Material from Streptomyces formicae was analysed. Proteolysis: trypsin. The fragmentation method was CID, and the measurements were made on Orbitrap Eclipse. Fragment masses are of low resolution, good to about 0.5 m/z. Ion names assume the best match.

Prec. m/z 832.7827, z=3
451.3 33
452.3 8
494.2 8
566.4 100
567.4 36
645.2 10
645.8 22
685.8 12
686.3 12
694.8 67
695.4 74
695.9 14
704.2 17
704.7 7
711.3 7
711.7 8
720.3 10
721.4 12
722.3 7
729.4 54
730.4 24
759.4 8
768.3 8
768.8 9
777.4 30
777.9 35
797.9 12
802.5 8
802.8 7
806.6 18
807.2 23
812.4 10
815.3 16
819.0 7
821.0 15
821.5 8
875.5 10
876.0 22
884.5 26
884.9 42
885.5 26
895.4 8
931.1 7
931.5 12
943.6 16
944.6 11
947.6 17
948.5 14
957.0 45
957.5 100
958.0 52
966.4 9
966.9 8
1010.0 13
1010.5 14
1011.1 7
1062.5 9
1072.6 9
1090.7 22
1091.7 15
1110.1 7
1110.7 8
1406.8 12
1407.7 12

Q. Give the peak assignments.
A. {"451.3": "y1", "566.4": "y2", "729.4": "y3", "943.6": "y5", "1090.7": "y6", "721.4": "b4", "947.6": "b6", "1062.5": "b7", "1406.8": "b11", "704.2": "b11^2", "777.9": "b12^2", "884.9": "b14^2", "711.3": "y3-18", "1072.6": "y6-18", "694.8": "b11-18^2", "768.3": "b12-18^2", "875.5": "b14-18^2", "957.0": "b15-18^2", "452.3": "y1 iso1", "567.4": "y2 iso1", "730.4": "y3 iso1", "944.6": "y5 iso1", "1091.7": "y6 iso1", "1407.7": "b11 iso1"}

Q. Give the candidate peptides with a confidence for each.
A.
* (+304.21)-TDAELLDSGTVFLTYDK(+304.21) | 0.99